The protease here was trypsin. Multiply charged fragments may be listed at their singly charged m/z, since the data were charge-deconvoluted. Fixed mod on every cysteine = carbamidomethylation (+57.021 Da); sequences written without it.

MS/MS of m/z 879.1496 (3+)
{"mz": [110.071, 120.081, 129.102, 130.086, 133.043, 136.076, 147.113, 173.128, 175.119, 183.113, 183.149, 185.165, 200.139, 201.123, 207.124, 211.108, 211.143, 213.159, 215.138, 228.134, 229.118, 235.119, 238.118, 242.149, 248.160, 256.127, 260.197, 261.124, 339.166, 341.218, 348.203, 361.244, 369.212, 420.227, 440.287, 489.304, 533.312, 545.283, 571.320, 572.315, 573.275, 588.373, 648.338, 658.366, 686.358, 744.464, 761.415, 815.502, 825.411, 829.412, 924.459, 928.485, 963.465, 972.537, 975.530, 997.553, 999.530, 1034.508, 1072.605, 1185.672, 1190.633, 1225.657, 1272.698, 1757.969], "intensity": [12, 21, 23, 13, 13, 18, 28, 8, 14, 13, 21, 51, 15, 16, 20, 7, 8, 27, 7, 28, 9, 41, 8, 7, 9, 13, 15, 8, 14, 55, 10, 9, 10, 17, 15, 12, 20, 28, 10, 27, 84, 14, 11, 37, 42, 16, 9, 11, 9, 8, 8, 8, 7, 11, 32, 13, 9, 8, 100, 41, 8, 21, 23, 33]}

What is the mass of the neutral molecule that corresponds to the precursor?
It comes to 2634.427 Da, via (m/z − 1.00728) × 3.

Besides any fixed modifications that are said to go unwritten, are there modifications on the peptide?
Yes, modified as follows: oxidation on M7.

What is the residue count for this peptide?
It has 24 residues.

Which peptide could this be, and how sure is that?
LVQVLQM(ox)VEHAVSPICAGVVQLTK - near certain, 99%

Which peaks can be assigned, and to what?
mz,ion
110.071,imm H
129.102,y1-H2O
130.086,y1-NH3
133.043,imm C(cam)
147.113,y1
185.165,a2
213.159,b2
228.134,internal AGV
248.160,y2
341.218,b3
361.244,y3
440.287,b4
489.304,y4
588.373,y5
744.464,y7
815.502,y8
975.530,y9
1185.672,y11
1272.698,y12

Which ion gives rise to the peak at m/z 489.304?
The peak at m/z 489.304 is the ion y4, which here means the last 4 residues (QLTK), charge 1+.

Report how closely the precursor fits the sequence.
+1.2 ppm, based on a calculated m/z of 879.1485.

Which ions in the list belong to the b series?
b2, b3 and b4.

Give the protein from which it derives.
SFRICE_005766 (SFRICE_005766, A0A2H1W582, Spodoptera frugiperda), residues 239 to 262 (other genes whose proteins hold it: 1).